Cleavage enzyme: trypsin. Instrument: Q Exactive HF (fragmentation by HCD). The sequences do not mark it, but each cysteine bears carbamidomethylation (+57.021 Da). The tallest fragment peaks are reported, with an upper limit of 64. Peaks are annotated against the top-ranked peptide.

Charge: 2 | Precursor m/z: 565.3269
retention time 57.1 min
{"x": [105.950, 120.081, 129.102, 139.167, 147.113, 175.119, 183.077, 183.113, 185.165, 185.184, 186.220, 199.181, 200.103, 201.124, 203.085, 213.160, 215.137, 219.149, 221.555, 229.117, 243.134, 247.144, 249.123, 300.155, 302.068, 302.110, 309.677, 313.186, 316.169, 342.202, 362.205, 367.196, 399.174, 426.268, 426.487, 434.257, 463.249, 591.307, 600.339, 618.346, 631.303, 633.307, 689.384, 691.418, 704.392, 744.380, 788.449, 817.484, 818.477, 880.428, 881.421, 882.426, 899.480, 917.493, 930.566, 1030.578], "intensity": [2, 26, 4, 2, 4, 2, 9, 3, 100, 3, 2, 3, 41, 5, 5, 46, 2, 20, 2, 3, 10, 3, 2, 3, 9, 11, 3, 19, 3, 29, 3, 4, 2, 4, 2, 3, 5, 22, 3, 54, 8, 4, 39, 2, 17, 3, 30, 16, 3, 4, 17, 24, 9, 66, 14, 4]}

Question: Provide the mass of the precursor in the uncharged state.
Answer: (m/z − 1.00728) × 2 = 1128.639 Da.

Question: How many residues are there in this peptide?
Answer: Its length is 11 residues.

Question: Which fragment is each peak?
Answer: y1 +K 147.113; y4 +SLS 434.257; y6 +PS 618.346; y6 2+ 309.677; y7 +A 689.384; y8 +V 788.449; y9 +E 917.493; y10 +I 1030.578; b2 +VI 213.160; b3 +E 342.202; y1-H2O 129.102; y6-H2O 600.339; y9-H2O 899.480; a2 185.165; internal SL-H2O 183.113; internal SL 201.124; internal IE-CO 215.137; internal EV 229.117; internal IE 243.134; internal EVA 300.155

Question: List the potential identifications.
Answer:
1) VIEVAPSSLSK	0.99

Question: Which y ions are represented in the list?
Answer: y1, y4, y6, y7, y8, y9 and y10.